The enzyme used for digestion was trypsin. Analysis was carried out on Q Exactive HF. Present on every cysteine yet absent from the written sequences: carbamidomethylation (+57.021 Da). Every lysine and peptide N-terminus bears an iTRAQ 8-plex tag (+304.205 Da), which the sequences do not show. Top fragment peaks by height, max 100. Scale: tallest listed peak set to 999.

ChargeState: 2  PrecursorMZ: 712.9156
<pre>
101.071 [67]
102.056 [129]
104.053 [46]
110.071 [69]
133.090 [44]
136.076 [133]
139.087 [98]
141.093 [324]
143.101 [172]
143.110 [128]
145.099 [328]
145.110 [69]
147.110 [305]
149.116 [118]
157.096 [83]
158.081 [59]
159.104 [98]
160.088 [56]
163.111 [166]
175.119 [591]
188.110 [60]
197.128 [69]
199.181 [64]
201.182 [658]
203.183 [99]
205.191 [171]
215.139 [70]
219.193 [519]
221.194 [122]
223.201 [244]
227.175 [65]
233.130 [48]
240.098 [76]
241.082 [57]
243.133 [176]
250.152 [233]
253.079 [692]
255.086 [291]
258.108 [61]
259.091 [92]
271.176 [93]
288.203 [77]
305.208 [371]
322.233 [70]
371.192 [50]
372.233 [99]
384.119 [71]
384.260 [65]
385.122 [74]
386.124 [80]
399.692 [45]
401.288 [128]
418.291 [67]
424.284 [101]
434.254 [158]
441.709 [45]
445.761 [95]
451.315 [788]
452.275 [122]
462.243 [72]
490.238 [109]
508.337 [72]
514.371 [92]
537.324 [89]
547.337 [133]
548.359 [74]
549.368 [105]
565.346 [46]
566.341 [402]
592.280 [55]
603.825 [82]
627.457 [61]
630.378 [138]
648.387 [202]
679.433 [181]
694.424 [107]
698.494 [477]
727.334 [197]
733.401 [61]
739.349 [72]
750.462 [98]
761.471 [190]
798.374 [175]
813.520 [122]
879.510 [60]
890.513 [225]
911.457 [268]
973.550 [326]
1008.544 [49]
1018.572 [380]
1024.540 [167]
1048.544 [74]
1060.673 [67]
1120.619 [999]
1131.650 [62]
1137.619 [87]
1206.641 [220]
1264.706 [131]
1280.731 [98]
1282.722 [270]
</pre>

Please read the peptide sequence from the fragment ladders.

A neutral mass of 1423.817 Da follows from the precursor at m/z 712.9156 with charge 2+.

We read the y series from the C-terminus, starting from water plus a proton (19.018):
y1 175.119: +156.101 = R
y2 288.203: +113.084 = L/I
y3 401.288: +113.085 = L/I
y4 514.371: +113.083 = L/I
y5 627.457: +113.086 = L/I
y6 698.494: +71.037 = A
y7 813.520: +115.026 = D
y8 973.550: +160.030 = C(+57.02)
Gap from the last y ion to MH+: 451.27 = F with the terminal +304.21

The b series is read from the N-terminus and starts from a proton (1.007):
b1 452.275: +451.268 = F with the terminal +304.21
b3 727.334: +275.059 = a gap (could be C(+57.02) + D, in either order)
b4 798.374: +71.040 = A
b5 911.457: +113.083 = L/I
b6 1024.540: +113.083 = L/I
b7 1137.619: +113.079 = L/I
Remainder from the last b ion to MH+ minus water: 269.19 = a gap (could be L/I + R, in either order)

Sequence matched: FCDALILIR (theoretical mass 1423.816 Da). Caveat: nothing in these steps tells L from I.

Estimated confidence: 99%
Ion assignments:
  175.12 y1
  271.18 y2-NH3
  288.20 y2
  384.26 y3-NH3
  401.29 y3
  424.28 a1
  452.28 b1
  514.37 y4
  627.46 y5
  698.49 y6
  727.33 b3
  798.37 b4
  813.52 y7
  911.46 b5
  973.55 y8
  1024.54 b6
  1137.62 b7